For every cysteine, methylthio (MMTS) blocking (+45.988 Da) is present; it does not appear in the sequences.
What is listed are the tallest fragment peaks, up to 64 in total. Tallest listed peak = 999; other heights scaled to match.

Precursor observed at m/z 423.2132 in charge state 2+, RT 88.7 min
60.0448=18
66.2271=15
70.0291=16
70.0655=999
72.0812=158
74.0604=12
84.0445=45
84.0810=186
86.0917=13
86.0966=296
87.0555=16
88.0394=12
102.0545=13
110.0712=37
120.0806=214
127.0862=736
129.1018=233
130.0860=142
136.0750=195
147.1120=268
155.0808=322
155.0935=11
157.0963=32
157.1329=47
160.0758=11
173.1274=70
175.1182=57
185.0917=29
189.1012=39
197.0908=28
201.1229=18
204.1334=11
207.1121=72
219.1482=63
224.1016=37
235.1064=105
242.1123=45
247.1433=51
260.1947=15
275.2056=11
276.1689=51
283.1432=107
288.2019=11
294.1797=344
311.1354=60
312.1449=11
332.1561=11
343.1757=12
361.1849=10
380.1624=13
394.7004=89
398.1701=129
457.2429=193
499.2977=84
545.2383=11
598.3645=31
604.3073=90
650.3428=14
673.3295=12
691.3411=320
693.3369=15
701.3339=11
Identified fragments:
m/z 147.1120: y1 +K
m/z 294.1797: y2 +F
m/z 457.2429: y3 +Y
m/z 604.3073: y4 +F
m/z 691.3411: y5 +S
m/z 394.7004: y6^2 +P
m/z 155.0808: b2 +GP
m/z 242.1123: b3 +S
m/z 129.1018: y1-H2O
m/z 130.0860: y1-NH3
m/z 276.1689: y2-H2O
m/z 673.3295: y5-H2O
m/z 224.1016: b3-H2O
m/z 127.0862: a2
m/z 157.0963: PS-CO internal
m/z 185.0917: PS internal
m/z 207.1121: SF-CO internal
m/z 235.1064: SF internal
m/z 283.1432: FY-CO internal
m/z 311.1354: FY internal
m/z 332.1561: PSF internal
m/z 398.1701: SFY internal
m/z 545.2383: SFYF internal
m/z 60.0448: immonium S
m/z 70.0655: immonium P
m/z 84.0810: immonium K-NH3
m/z 120.0806: immonium F
m/z 136.0750: immonium Y
Ranked matches:
#1 GPSFYFK (0.99)
Modified residues: none
Molecular formula: C43H56N8O10
Calculated mass: 844.4119 Da
Precursor mass error: -0.1 ppm
Species: Saccharomyces cerevisiae
Order not fixed by the main ion series: none

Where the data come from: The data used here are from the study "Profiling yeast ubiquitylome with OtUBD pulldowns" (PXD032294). Species: Saccharomyces cerevisiae. Experimental condition: material: whole cell lysate, affinity pulldown eluate; medium: YPD; time: mid-exponential phase. Digest: trypsin. MS/MS acquired on Q Exactive.